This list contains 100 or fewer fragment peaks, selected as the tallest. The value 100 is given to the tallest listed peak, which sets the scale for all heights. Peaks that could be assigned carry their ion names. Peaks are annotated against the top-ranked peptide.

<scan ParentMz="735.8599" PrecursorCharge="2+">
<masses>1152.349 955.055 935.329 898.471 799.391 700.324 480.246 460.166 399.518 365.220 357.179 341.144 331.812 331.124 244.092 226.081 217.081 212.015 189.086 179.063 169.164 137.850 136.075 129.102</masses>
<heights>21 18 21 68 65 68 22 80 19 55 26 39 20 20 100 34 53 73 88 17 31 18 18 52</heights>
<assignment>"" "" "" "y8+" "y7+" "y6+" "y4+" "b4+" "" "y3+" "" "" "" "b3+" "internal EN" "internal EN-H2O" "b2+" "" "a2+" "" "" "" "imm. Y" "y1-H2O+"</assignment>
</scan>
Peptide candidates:
1) SENEIVVGYDFAK | 99%
Mods: none | Precursor mass error: +1.0 ppm | Explained intensity: 70% | Cleavages seen: 8 of 12 | From protein: ABC transporter permease YtrF (ytrF, O35005) | Position in protein: 134-146 | Protein's organism: Bacillus subtilis

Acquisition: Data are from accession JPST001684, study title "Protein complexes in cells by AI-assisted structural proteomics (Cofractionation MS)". The sample was taken from Bacillus subtilis subsp. subtilis str. 168. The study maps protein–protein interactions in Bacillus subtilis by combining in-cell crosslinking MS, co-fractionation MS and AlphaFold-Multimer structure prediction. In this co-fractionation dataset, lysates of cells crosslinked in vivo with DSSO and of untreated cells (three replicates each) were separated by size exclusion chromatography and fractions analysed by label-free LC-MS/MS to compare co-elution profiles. The sample: strain: 168. Cleaved with trypsin. Instrument = Q Exactive.